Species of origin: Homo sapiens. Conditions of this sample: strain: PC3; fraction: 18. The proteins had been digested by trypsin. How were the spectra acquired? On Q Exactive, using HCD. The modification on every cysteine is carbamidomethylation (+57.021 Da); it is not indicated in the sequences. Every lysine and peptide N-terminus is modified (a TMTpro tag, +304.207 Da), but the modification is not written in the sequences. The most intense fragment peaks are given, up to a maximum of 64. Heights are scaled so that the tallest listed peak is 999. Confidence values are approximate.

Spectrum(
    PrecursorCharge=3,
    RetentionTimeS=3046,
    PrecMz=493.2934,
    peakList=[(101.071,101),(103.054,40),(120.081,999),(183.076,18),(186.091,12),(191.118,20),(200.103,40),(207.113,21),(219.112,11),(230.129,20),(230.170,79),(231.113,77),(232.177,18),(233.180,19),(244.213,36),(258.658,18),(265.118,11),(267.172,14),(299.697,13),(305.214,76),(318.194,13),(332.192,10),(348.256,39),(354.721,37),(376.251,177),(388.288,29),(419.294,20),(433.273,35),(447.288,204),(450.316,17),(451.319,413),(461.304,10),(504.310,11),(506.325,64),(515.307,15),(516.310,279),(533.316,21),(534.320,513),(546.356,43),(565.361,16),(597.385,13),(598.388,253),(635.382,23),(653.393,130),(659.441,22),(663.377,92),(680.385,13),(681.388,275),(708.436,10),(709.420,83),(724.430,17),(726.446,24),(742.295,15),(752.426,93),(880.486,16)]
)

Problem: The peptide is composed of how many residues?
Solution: 8 amino acid residues.

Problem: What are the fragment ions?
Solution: 451.319 -> y(1) | 598.388 -> y(2) | 299.697 -> y(2)^2 | 726.446 -> y(3) | 376.251 -> b(1) | 447.288 -> b(2) | 534.320 -> b(3) | 681.388 -> b(4) | 752.426 -> b(5) | 880.486 -> b(6) | 708.436 -> y(3)-18 | 709.420 -> y(3)-17 | 516.310 -> b(3)-18 | 663.377 -> b(4)-18 | 348.256 -> a(1) | 419.294 -> a(2) | 506.325 -> a(3) | 653.393 -> a(4) | 724.430 -> a(5) | 191.118 -> internal FA-28 | 200.103 -> internal AQ | 219.112 -> internal FA | 101.071 -> Q immonium | 120.081 -> F immonium | 305.214 -> intact tag

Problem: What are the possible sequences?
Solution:
* AASFAQFK: 0.99

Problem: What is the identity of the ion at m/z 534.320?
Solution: Peak m/z 534.320 -> b(3): the first 3 residues (AAS), charge 1+.

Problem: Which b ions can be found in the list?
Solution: b1, b2, b3, b4, b5 and b6.

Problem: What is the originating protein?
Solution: Clathrin heavy chain 1 (CLTC, Q00610), residues 198 to 205.